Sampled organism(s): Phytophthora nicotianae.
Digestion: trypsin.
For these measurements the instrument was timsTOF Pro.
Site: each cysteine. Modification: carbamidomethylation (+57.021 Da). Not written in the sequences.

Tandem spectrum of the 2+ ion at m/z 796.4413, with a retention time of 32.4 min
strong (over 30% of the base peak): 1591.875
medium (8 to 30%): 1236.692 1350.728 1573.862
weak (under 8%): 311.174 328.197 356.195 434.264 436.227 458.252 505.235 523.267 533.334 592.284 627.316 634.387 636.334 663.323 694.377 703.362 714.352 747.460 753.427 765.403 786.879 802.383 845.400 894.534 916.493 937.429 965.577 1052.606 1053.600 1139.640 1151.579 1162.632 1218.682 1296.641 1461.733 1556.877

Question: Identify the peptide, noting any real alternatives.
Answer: IGANPSSAFLTVSSLK
ID confidence: 0.99

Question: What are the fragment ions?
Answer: 356.195 (b4), 434.264 (y4), 436.227 (b5-NH3), 533.334 (y5), 627.316 (b7), 634.387 (y6), 747.460 (y7), 894.534 (y8), 965.577 (y9), 1052.606 (y10), 1139.640 (y11), 1218.682 (y12-H2O), 1236.692 (y12), 1350.728 (y13), 1591.875 (prec)

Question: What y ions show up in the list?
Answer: y4, y5, y6, y7, y8, y9, y10, y11, y12 and y13.

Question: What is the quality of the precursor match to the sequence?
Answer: The expected m/z is 796.4381, making the error +4.0 ppm.